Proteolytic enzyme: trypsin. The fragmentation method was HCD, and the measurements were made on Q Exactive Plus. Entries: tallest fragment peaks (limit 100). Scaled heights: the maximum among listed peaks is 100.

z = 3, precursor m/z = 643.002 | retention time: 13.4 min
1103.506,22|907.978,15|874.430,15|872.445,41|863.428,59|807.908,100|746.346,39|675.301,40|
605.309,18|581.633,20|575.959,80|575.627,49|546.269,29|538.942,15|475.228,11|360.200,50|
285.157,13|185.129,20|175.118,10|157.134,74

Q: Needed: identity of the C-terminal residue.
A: R, arginine.

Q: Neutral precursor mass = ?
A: By the relation M = (m/z − 1.00728) × 3, M is 1925.984 Da.

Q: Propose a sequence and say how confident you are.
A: LAQGGGLKVNDKAEADANR
Probability correct: 0.99

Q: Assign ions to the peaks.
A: y16^2 807.908, a2 157.134, y17-NH3^2 863.428, y3 360.200, y6 675.301, y7 746.346, y5 546.269, y10 1103.506, y17^3 581.633, b2 185.129, y18^3 605.309, y16^3 538.942, y8 874.430, internal GGGL 285.157, y4 475.228, y1 175.118